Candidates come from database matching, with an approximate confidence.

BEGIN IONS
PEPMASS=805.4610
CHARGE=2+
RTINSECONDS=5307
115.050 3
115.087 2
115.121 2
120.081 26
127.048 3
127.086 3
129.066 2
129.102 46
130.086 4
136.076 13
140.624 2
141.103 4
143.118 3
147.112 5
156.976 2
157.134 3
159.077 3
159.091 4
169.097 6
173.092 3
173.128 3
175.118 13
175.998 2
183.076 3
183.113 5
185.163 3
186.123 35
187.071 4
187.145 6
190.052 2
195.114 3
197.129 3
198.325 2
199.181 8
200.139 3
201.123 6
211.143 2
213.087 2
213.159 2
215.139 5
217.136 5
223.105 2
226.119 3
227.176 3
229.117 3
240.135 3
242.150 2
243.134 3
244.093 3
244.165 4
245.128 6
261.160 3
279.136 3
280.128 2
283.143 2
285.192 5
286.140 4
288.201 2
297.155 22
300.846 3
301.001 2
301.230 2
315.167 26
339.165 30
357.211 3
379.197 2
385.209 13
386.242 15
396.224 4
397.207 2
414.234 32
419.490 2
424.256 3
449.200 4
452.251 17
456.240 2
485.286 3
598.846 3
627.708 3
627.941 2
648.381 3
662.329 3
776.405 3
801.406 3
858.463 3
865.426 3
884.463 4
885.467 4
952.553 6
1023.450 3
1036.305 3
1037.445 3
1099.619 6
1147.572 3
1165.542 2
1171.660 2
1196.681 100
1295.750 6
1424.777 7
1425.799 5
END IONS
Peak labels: 175.118 (y1 +R), 952.553 (y8), 1099.619 (y9 +F), 1196.681 (y10 +P), 598.846 (y10²⁺), 1295.750 (y11 +V), 648.381 (y11²⁺), 1424.777 (y12 +E), 186.123 (b2 +GK), 315.167 (b3 +E), 414.234 (b4 +V), 169.097 (b2-NH3), 297.155 (b3-H2O), 396.224 (b4-H2O), 397.207 (b4-NH3), 386.242 (a4), 185.163 (internal VL-CO), 197.129 (internal VP), 199.181 (internal LL-CO), 201.123 (internal EV-CO), 213.159 (internal VL), 227.176 (internal LL), 229.117 (internal EV), 245.128 (internal PF), 261.160 (internal LF), 357.211 (internal KEV), 120.081 (immonium F)
Likeliest peptide: GKEVPFFSVLLFAR
Confidence: 0.90
Mods: none | Cleavages seen: 6 of 13 | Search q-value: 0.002 | Organism: Homo sapiens | Neutral mass: 1608.907 Da

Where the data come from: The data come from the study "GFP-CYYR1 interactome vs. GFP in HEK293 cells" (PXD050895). The specimen is from Homo sapiens. Recorded for this sample: strain: HEK293; material: cell lysate; extract: GFP-Trap affinity pull-down. Proteins were proteolysed with trypsin. Fragmentation was carried out by HCD, with Q Exactive HF-X as the instrument.